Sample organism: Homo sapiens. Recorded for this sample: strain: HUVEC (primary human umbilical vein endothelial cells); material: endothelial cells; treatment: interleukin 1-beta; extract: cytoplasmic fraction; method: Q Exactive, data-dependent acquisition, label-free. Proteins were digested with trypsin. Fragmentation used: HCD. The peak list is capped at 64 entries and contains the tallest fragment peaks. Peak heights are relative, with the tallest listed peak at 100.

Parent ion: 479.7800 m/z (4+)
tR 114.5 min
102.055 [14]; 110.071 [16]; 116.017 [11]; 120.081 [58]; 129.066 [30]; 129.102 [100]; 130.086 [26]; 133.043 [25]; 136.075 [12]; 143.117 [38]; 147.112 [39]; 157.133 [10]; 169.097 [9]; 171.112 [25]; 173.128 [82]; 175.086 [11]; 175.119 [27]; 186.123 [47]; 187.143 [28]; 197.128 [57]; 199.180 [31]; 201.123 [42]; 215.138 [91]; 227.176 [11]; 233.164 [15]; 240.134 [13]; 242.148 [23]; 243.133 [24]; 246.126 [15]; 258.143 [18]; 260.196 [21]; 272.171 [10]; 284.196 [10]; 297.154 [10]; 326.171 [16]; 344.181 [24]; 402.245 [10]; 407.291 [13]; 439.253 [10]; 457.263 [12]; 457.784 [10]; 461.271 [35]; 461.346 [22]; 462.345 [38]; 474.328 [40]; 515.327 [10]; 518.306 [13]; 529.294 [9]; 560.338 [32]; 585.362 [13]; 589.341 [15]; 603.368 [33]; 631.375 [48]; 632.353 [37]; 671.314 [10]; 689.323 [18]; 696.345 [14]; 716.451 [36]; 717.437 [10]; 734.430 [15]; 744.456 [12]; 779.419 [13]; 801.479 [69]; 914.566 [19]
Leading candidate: GKTIEC(cam)ISLIGLAVGKEK, very high
Precursor mass error: +5.0 ppm; Share of listed intensity explained: 37%; Order taken from the database: G1-K2, T3-E5, I7-L9, G15-E17
Peak labels: 102.055 [Imm-E], 129.102 [y1-H2O+], 130.086 [y1-NH3+], 133.043 [Imm-C(cam)], 147.112 [y1+], 169.097 [b2-NH3+], 186.123 [b2+], 242.148 [internal-GLA], 258.143 [y2-H2O+], 284.196 [internal-LIG], 326.171 [internal-TIE-H2O], 344.181 [internal-TIE], 457.784 [y9++], 461.271 [y4+], 529.294 [b5+], 560.338 [y5+], 631.375 [y6+], 671.314 [b6-H2O+], 689.323 [b6+], 744.456 [y7+], 801.479 [y8+], 914.566 [y9+]